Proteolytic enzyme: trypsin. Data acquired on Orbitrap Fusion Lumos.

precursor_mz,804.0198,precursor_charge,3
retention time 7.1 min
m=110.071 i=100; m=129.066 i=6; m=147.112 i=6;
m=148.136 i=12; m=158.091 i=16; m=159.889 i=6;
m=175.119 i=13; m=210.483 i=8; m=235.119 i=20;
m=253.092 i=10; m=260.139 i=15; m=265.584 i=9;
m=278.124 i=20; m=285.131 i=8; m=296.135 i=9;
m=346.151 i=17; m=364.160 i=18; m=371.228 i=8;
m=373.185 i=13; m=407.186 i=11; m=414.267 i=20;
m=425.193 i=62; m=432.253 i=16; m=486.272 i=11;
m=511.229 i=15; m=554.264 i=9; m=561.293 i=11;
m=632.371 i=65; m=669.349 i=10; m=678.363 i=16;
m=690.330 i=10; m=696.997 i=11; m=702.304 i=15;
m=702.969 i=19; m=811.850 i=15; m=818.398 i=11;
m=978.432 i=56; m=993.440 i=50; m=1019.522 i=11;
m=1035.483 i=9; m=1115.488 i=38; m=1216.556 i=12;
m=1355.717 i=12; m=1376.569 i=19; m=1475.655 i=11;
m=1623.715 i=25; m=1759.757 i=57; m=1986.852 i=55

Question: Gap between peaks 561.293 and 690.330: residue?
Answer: With a residue mass of 129.043, glutamate (E) matches the gap of 129.037.

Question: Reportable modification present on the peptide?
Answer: Yes, carbamidomethylation on C9 and carbamidomethylation on C12.

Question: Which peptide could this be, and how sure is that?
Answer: TWHPEHFVC[Carbamidomethyl]THC[Carbamidomethyl]QEEIGSR (high, 99%)

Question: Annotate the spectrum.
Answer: imm(H) 110.071 | y1-NH3 158.091 | y1 175.119 | int(HP) 235.119 | a2 260.139 | int(HF) 285.131 | int(HPE-H2O) 346.151 | int(HPE) 364.160 | b3-H2O 407.186 | b3 425.193 | y4 432.253 | int(PEHF) 511.229 | y5 561.293 | y6 690.330 | y13 2+ 811.850 | y7 818.398 | y8 978.432 | y16 2+ 993.440 | y9 1115.488 | y10 1216.556 | y11 1376.569 | y12 1475.655 | y14 1759.757

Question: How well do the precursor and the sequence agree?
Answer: The error is -0.1 ppm relative to the theoretical m/z of 804.0199.

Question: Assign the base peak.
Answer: m/z 110.071 is labelled imm(H), which refers to the immonium ion of histidine.